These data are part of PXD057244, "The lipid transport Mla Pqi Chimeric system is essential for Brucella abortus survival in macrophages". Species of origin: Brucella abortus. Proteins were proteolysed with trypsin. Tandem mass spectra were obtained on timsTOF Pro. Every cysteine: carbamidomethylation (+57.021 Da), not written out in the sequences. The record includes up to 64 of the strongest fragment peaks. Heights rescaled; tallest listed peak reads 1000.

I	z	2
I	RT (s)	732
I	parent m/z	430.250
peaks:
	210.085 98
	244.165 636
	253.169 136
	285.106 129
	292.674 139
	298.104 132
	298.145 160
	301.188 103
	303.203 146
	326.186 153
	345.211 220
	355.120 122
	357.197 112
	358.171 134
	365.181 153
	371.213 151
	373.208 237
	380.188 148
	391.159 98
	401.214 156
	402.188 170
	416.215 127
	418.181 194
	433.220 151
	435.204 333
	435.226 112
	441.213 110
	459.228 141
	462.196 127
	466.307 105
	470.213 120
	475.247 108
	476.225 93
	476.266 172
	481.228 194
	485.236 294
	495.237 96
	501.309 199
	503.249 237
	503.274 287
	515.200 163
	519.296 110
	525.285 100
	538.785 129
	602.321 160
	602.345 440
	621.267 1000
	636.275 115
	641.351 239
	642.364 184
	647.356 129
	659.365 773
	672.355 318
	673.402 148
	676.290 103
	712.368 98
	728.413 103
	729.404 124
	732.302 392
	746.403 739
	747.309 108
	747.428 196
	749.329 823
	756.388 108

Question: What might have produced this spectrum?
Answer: LSGTGVTPK
Estimated probability: 0.99
Alternative assignments: none in contention

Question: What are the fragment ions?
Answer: y7 (659.365) | y8 (746.403) | y2 (244.165) | y6 (602.345) | y7-18 (641.351) | y3 (345.211) | y5 (501.309) | y6-18^2+ (292.674) | b5 (416.215)

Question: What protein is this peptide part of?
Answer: Monooxygenase (BruAb1_0763, Q57E03), residues 64 to 72.